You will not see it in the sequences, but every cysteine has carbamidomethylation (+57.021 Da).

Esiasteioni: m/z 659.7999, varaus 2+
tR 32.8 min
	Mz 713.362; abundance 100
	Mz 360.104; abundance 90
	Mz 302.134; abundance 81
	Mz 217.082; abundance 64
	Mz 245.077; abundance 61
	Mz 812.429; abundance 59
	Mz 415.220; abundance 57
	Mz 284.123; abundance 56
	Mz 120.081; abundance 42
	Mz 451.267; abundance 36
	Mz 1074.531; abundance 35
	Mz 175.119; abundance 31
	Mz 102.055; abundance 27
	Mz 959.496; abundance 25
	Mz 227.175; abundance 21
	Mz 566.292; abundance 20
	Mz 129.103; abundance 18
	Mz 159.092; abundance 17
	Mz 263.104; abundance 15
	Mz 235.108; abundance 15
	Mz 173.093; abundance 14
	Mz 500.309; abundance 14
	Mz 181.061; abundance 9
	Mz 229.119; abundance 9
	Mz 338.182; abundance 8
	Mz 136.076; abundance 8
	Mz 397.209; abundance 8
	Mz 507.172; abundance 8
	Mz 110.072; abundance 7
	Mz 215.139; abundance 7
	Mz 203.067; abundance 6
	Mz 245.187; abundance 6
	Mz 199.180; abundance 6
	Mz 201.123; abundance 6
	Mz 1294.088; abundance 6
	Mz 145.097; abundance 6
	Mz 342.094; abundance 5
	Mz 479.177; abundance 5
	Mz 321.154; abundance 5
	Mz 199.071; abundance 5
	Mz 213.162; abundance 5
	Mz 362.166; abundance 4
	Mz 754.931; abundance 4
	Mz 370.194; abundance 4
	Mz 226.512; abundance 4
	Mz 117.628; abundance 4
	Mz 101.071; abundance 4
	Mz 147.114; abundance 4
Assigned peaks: 175.119 (y1 +R), 338.182 (y2 +Y), 451.267 (y3 +I), 566.292 (y4 +D), 713.362 (y5 +F), 812.429 (y6 +V), 959.496 (y7 +F), 1074.531 (y8 +D), 245.077 (b2 +DE), 360.104 (b3 +D), 507.172 (b4 +F), 321.154 (y2-17), 342.094 (b3-18), 217.082 (a2), 479.177 (a4), 201.123 (internal-DI-28), 229.119 (internal-DI), 235.108 (internal-DF-28), 263.104 (internal-DF), 102.055 (immonium E), 120.081 (immonium F), 136.076 (immonium Y)
Plausible peptides:
  DEDFVFDIYR (prob. 99%)
Chemical formula: C61H83N13O20
Mass error: -1.9 ppm
Explained intensity: 64%
Backbone bonds with an ion: 8 of 9
Source protein: Translation initiation factor eIF2 assembly protein (CDC123, O75794)
Protein positions: 227-236
Neutral mass: 1317.585 Da

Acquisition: Sample organism: Homo sapiens. Sample conditions: run type: fraction series; strain: Hep3B; material: cells; health: hepatocellular carcinoma; method: Q Exactive, data-dependent LC-MS/MS; fraction: fraction 24. Fragmentation method: HCD.